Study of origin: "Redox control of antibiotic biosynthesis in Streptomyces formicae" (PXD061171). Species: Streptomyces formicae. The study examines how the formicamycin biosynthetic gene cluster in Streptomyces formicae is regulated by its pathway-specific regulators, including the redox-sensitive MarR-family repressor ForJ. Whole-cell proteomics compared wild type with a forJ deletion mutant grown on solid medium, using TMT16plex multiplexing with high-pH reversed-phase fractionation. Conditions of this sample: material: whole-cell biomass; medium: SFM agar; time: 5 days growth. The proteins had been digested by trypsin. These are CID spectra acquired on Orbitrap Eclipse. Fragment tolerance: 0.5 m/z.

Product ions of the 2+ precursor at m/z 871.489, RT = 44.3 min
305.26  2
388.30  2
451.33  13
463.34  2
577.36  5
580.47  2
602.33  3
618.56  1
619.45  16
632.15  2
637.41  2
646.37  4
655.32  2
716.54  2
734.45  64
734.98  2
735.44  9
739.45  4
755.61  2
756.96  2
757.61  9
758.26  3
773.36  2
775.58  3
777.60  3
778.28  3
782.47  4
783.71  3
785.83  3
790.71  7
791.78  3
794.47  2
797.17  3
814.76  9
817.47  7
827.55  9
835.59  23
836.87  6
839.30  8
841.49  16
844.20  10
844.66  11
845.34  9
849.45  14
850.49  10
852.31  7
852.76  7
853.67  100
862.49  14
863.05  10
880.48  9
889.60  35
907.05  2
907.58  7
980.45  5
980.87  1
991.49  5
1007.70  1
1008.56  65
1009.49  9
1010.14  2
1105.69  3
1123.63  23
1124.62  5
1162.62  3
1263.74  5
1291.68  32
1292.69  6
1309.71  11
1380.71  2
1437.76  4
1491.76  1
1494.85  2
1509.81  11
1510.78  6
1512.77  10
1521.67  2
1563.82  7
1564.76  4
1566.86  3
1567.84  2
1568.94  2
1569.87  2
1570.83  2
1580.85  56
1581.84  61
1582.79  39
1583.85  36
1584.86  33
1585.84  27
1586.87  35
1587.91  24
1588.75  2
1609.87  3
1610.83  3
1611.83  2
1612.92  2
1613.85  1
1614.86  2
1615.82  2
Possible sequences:
  (+304.21)-GTRPYEPGEK(+304.21)	0.99
Formula: C65[13C]14H126N16[15N]4O23
Calculated monoisotopic mass: 1740.9656 Da
Share of listed intensity explained: 23%
Cleavages seen: 6 of 9
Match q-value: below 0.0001
Stretches of unproven order: G1-T2, P4-E6
Interpreted peaks:
451.33	y1 +K(+304.21)
580.47	y2 +E
637.41	y3 +G
734.45	y4 +P
1123.63	y7 +PYE
463.34	b2 +(+304.21)-GT
619.45	b3 +R
1008.56	b6 +PYE
1162.62	b8 +PG
1291.68	b9 +E
602.33	b3-17
991.49	b6-17
1263.74	a9
1124.62	y7 M+1
1292.69	b9 M+1